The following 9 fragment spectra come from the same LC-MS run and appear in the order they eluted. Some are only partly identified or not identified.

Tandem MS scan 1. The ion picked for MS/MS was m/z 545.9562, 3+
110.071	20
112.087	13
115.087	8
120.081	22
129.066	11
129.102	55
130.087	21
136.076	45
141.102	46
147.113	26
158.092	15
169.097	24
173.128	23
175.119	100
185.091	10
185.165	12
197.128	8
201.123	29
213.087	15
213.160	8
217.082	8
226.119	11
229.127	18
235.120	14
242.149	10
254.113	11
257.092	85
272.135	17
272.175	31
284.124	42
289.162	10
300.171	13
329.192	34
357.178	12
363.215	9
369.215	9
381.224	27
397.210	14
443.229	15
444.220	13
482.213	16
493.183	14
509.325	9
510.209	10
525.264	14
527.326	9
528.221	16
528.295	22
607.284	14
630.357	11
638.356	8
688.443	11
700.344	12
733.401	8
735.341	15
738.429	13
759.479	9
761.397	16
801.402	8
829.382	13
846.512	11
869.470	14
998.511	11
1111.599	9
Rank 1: (+26.02)-AADLQLEMTQKPHK
Conf.: 0.85
Error: +1.1 ppm | Cleavages seen: 10 of 13 | Protein: Branched-chain-amino-acid aminotransferase, mitochondrial (BCAT2, O15382) | Organism: Homo sapiens | Residues the ladder does not order: A1-A2, T9-Q10, P12-H13
Fragment assignments: 147.113 [y1]; 381.224 [y3]; 509.325 [y4]; 738.429 [y6]; 869.470 [y7]; 998.511 [y8]; 1111.599 [y9]; 169.097 [b2]; 284.124 [b3]; 397.210 [b4]; 525.264 [b5]; 638.356 [b6]; 129.102 [y1-H2O]; 130.087 [y1-NH3]; 363.215 [y3-H2O]; 761.397 [y13-NH3++]; 141.102 [a2]; 369.215 [a4]; 357.178 [internal-DLQ]; 110.071 [H immonium]

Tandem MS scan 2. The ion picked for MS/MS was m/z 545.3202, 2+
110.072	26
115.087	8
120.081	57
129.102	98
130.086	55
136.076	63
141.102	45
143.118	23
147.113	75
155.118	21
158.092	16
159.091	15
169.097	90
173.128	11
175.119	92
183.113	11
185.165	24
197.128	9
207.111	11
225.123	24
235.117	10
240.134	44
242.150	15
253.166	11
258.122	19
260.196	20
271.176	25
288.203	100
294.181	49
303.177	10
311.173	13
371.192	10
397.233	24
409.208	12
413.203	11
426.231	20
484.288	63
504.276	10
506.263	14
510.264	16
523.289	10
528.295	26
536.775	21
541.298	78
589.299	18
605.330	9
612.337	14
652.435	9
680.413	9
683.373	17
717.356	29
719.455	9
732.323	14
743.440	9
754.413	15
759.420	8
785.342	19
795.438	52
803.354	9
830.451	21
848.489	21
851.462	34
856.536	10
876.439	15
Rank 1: (+26.02)-SKEFAQIIK
Conf.: 0.70
Fragment assignments: 147.113 [y1]; 260.196 [y2]; 848.489 [y7]; 242.150 [b2]; 371.192 [b3]; 589.299 [b5]; 717.356 [b6]; 129.102 [y1-H2O]; 130.086 [y1-NH3]; 225.123 [b2-NH3]; 120.081 [F immonium]

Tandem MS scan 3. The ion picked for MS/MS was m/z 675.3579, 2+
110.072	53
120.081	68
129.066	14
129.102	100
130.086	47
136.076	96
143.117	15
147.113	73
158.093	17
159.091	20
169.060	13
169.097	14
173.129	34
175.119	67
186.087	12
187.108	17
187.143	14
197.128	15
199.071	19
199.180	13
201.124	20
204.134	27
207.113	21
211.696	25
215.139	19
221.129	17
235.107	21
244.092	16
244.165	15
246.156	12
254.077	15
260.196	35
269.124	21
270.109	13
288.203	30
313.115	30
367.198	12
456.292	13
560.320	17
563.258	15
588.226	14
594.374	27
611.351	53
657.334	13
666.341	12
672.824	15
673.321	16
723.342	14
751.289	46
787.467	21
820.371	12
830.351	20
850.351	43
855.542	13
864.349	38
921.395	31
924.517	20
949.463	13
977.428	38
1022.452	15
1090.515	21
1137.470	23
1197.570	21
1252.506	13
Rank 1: (+26.02)-DGNLHEGDIILK
Conf.: 0.70
Fragment assignments: 147.113 [y1]; 260.196 [y2]; 787.467 [y7]; 924.517 [y8]; 199.071 [b2]; 313.115 [b3]; 563.258 [b5]; 864.349 [b8]; 977.428 [b9]; 1090.515 [b10]; 129.102 [y1-H2O]; 130.086 [y1-NH3]; 110.072 [H immonium]

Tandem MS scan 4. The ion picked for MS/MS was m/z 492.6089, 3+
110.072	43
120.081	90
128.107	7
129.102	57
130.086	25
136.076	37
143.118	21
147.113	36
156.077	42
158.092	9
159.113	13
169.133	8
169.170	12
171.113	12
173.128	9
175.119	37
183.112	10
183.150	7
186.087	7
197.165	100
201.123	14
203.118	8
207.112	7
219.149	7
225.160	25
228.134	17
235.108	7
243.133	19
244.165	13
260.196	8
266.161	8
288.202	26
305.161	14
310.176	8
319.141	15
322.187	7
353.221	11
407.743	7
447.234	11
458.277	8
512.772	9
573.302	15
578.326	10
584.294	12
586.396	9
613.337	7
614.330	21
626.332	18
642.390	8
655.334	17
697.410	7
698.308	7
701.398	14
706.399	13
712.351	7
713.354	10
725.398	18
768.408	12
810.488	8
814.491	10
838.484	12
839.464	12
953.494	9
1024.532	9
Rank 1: (+26.02)-VVAGVANALAHKYH
Conf.: 0.85
Error: +0.3 ppm | Cleavages seen: 11 of 13 | Residues the ladder does not order: V1-V2, A3-G4
Fragment assignments: 156.077 [y1]; 319.141 [y2]; 447.234 [y3]; 584.294 [y4]; 655.334 [y5]; 768.408 [y6]; 839.464 [y7]; 953.494 [y8]; 1024.532 [y9]; 512.772 [y9++]; 626.332 [y12++]; 225.160 [b2]; 353.221 [b4]; 197.165 [a2]; 228.134 [internal-VAG]; 322.187 [internal-LAH]; 110.072 [H immonium]; 136.076 [Y immonium]

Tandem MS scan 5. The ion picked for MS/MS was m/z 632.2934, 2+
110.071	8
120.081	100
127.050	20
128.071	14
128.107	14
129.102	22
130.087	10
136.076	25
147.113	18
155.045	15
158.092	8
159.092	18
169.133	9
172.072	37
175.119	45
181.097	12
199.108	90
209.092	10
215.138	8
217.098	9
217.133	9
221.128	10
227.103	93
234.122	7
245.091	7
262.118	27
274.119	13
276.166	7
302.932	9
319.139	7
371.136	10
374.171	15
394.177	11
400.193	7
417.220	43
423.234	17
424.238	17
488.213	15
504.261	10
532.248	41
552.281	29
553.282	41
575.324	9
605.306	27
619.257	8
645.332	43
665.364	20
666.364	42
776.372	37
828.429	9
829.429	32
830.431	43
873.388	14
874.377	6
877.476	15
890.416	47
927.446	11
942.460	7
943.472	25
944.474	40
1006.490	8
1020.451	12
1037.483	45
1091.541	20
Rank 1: (+26.02)-EAFNMIDQNR
Conf.: 0.90
Error: +0.7 ppm | Cleavages seen: 7 of 9 | Residues the ladder does not order: E1-A2, Q8-N9
Fragment assignments: 175.119 [y1]; 417.220 [y3]; 532.248 [y4]; 645.332 [y5]; 776.372 [y6]; 890.416 [y7]; 1037.483 [y8]; 227.103 [b2]; 374.171 [b3]; 488.213 [b4]; 619.257 [b5]; 158.092 [y1-NH3]; 400.193 [y3-NH3]; 873.388 [y7-NH3]; 1020.451 [y8-NH3]; 209.092 [b2-H2O]; 128.071 [a1]; 199.108 [a2]; 234.122 [internal-FN-CO]; 262.118 [internal-FN]; 120.081 [F immonium]

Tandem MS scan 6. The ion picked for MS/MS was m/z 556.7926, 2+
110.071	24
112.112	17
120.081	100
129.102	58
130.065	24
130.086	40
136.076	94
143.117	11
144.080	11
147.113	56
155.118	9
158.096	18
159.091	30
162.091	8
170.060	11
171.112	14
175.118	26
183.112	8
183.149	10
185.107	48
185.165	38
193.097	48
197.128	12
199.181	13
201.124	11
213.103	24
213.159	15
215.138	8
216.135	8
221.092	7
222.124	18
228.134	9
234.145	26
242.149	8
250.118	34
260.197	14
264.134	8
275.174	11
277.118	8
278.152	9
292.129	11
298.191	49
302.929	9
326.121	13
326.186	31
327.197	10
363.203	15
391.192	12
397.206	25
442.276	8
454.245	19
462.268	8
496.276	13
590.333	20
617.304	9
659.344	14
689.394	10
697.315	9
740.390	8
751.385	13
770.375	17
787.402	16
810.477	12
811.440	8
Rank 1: (+26.02)-IWQYVYSK
Conf.: 0.90
Error: +0.4 ppm | Cleavages seen: 6 of 7 | Residues the ladder does not order: I1-W2
Fragment assignments: 147.113 [y1]; 234.145 [y2]; 397.206 [y3]; 496.276 [y4]; 659.344 [y5]; 787.402 [y6]; 326.186 [b2]; 454.245 [b3]; 617.304 [b4]; 129.102 [y1-H2O]; 130.086 [y1-NH3]; 216.135 [y2-H2O]; 770.375 [y6-NH3]; 112.112 [a1]; 298.191 [a2]; 136.076 [Y immonium]; 159.091 [W immonium]

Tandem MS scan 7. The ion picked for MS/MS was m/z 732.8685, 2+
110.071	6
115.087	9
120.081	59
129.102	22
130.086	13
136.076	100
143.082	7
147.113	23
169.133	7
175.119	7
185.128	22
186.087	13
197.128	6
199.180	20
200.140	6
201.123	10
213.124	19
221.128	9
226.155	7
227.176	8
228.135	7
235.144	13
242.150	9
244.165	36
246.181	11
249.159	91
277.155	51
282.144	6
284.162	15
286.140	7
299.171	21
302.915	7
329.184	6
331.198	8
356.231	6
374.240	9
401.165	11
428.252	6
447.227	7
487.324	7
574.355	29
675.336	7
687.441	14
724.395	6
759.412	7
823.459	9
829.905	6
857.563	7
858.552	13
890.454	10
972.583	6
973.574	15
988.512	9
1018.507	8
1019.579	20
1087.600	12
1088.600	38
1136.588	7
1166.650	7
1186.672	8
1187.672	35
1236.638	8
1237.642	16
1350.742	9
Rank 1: (+42.01)-AVAYQMWQNLAK
Conf.: 0.70
Fragment assignments: 147.113 [y1]; 759.412 [y6]; 890.454 [y7]; 1018.507 [y8]; 213.124 [b2]; 284.162 [b3]; 447.227 [b4]; 129.102 [y1-H2O]; 130.086 [y1-NH3]; 200.140 [y2-H2O]; 201.123 [y2-NH3]; 428.252 [y4-NH3]; 185.128 [a2]; 299.171 [internal-NLA]; 136.076 [Y immonium]

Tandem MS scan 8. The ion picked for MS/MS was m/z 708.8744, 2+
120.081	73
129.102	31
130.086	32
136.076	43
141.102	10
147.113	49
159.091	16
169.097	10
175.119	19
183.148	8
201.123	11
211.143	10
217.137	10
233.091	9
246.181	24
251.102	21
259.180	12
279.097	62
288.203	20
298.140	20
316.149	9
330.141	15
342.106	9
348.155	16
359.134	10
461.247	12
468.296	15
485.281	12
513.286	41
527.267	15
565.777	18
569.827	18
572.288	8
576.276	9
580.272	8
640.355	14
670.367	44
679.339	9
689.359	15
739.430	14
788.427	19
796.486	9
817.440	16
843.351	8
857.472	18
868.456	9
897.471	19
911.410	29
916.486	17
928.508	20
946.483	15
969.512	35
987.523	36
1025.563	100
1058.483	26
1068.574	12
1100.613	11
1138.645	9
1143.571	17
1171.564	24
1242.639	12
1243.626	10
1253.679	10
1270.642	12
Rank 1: YDLPATIDFIVK plus a sodium ion in place of a proton (+21.982 Da), site not determined
Conf.: 0.90
Protein: Gastric triacylglycerol lipase (LIPF, P07098) | Organism: Homo sapiens
Fragment assignments: 147.113 [y1]; 246.181 [y2]; 857.472 [y7]; 928.508 [y8]; 1025.563 [y9]; 513.286 [y9++]; 1138.645 [y10]; 569.827 [y10++]; 1253.679 [y11]; 279.097 [b2]; 911.410 [b8]; 1058.483 [b9]; 1171.564 [b10]; 1270.642 [b11]; 129.102 [y1-H2O]; 130.086 [y1-NH3]; 251.102 [a2]; 1143.571 [a10]; 1242.639 [a11]; 141.102 [internal-PA-CO]; 169.097 [internal-PA]; 183.148 [internal-LP-CO]; 211.143 [internal-LP]; 120.081 [F immonium]; 136.076 [Y immonium]

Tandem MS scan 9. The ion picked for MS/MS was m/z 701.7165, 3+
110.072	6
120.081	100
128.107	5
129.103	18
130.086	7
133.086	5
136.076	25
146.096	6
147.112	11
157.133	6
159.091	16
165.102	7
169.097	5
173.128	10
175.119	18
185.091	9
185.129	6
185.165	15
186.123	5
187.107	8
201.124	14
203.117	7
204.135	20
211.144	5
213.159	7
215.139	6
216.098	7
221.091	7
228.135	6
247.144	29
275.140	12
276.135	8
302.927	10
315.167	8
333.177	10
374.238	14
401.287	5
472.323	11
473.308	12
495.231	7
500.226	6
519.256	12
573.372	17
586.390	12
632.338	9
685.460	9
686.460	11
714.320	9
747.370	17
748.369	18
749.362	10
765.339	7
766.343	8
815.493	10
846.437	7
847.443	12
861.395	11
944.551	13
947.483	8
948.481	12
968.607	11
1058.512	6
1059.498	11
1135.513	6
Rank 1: (+26.02)-TFYGLHQDFPSVVLVGLGK
Conf.: 0.85
Error: +3.6 ppm | Cleavages seen: 9 of 18 | Protein: Cytosol aminopeptidase (LAP3, P28838) | Organism: Homo sapiens | Residues the ladder does not order: T1-F2, Y3-G4, L5-F9, P10-V12, G16-L17
Fragment assignments: 147.112 [y1]; 204.135 [y2]; 374.238 [y4]; 473.308 [y5]; 586.390 [y6]; 685.460 [y7]; 968.607 [y10]; 275.140 [b2]; 495.231 [b4]; 1135.513 [b9]; 129.103 [y1-H2O]; 130.086 [y1-NH3]; 186.123 [y2-H2O]; 187.107 [y2-NH3]; 247.144 [a2]; 228.135 [internal-GLG]; 110.072 [H immonium]; 120.081 [F immonium]; 136.076 [Y immonium]

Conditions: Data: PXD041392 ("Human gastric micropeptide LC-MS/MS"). The specimen is from Homo sapiens. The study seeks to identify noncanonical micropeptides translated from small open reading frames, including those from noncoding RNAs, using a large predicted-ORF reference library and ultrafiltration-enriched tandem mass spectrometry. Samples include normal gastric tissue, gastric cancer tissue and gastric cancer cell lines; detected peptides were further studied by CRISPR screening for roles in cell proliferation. Experimental condition: extract: 3-10 kDa ultrafiltration fraction. Digestion protease: trypsin. Recorded with HCD fragmentation (instrument: Orbitrap Fusion Lumos).